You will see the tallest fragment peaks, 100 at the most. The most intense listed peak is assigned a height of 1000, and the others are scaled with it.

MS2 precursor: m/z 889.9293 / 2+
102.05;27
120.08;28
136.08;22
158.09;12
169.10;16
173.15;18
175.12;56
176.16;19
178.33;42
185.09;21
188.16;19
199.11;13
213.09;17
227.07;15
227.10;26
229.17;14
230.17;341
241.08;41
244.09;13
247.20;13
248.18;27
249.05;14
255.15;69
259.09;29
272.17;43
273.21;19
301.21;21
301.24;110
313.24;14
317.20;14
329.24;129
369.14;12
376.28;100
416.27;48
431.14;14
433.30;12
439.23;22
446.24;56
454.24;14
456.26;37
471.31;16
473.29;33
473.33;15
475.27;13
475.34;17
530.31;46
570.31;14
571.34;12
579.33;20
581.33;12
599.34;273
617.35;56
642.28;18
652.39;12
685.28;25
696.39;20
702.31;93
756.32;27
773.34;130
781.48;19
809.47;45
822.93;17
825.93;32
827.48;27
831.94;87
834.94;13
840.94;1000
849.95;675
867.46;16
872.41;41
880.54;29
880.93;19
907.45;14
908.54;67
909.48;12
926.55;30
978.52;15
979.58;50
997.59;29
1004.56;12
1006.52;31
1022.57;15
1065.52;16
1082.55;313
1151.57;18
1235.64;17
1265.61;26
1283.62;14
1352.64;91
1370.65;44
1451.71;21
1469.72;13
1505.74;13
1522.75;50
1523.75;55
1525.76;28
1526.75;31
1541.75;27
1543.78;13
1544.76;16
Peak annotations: [(175.12, "y1+"), (272.17, "y2+"), (456.26, "y4+"), (702.31, "y6+"), (773.34, "y7+"), (872.41, "y8+"), (1082.55, "y10+"), (329.24, "b1+"), (416.27, "b2+"), (473.29, "b3+"), (530.31, "b4+"), (907.45, "b7+"), (1006.52, "b8+"), (158.09, "y1-NH3+"), (255.15, "y2-NH3+"), (439.23, "y4-NH3+"), (685.28, "y6-NH3+"), (756.32, "y7-NH3+"), (1065.52, "y10-NH3+"), (1151.57, "y11-H3PO4+"), (1265.61, "y13-H3PO4+"), (1352.64, "y14-H3PO4+"), (599.34, "b5-H3PO4+"), (696.39, "b6-H3PO4+"), (809.47, "b7-H3PO4+"), (908.54, "b8-H3PO4+"), (979.58, "b9-H3PO4+"), (301.24, "a1+"), (978.52, "a8+"), (840.94, "precursor-H3PO4++"), (880.93, "precursor-H2O++"), (169.10, "internal-AP"), (185.09, "internal-PS"), (431.14, "internal-PC[Methylthio]PS"), (230.17, "intact tag")]
Best candidate: [TMT6plex]-VSGGS[Phospho]PLVAPC[Methylthio]PSPR
Est. probability: 99%
Also possible: n/a
Modified residues: a TMT 6/10/11-plex tag on the N-terminus, phosphorylation on S5 and methylthio (MMTS) blocking on C11
Share of listed intensity explained: 60%
Cleavages seen: 11 of 14
From protein: N-lysine methyltransferase SETD6 (Setd6, Q9CWY3)
Protein positions: 10-24
Neutral mass: 1777.844 Da
Order taken from the database: P6-L7, P10-C11, P12-S13

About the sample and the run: Organism(s): Mus musculus. Recorded for this sample: strain: C57BL/6J; material: quadriceps muscle; extract: TiO2 phosphopeptide enrichment (acetyl-lysine flow-through); sex: male; mixed groups: young, aged, aged + Corylin, pooled reference. The peptides come from proteins digested with trypsin. The experiment used Orbitrap Fusion Lumos as its mass spectrometer.